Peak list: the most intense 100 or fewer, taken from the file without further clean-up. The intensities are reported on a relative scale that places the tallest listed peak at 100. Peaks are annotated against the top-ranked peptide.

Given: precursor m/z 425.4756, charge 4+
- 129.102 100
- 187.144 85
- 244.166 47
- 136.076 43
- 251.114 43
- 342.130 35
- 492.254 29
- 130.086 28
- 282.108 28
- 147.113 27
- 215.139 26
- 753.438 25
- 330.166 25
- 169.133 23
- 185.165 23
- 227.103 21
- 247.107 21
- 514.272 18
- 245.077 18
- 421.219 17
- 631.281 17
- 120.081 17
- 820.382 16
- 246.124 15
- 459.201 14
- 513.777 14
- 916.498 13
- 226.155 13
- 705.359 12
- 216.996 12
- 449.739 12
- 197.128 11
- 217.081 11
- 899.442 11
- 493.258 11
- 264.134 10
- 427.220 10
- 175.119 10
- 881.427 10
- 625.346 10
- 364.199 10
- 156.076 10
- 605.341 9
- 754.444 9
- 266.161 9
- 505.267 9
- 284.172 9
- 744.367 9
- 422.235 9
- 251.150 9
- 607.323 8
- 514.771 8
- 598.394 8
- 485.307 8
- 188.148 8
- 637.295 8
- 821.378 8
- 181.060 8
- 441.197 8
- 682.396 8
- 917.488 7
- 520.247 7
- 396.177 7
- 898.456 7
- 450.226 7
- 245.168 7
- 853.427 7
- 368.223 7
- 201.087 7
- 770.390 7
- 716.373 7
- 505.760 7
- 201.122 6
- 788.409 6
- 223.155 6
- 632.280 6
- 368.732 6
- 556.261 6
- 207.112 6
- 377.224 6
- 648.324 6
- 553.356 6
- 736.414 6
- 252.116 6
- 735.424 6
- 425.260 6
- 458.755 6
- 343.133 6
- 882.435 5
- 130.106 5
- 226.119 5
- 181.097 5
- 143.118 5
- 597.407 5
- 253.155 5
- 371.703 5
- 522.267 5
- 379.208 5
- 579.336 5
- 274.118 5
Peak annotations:
147.11,y1
284.17,y2
553.36,y4
682.40,y5
753.44,y6
377.22,y6²⁺
916.50,y7
458.76,y7²⁺
215.14,b2
330.17,b3
556.26,b5
129.10,y1-H2O
130.09,y1-NH3
266.16,y2-H2O
735.42,y6-H2O
736.41,y6-NH3
513.78,y8-H2O²⁺
514.27,y8-NH3²⁺
197.13,b2-H2O
441.20,b4-H2O
187.14,a2
421.22,p-NH3⁴⁺
342.13,internal DEP
520.25,internal YAER
136.08,Y immonium
130.11,y1-H2O M+1
188.15,a2 M+1
343.13,internal DEP M+1
514.77,y8-NH3²⁺ M+1
754.44,y6 M+1
Sequence: TIDEPVQYAERIHK
Conf.: 0.99
Next best: none
PTMs: none; Precursor error: -0.2 ppm; Explained intensity: 43%; Bond coverage: 9 of 13; Measured neutral mass: 1697.873 Da; Specificity: one end was not made by the enzyme

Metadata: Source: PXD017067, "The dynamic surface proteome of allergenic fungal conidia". Recorded for this sample: organism: Alternaria alternata; material: resting conidia. Protein digestion was performed with trypsin. The mass spectrometer was Q Exactive.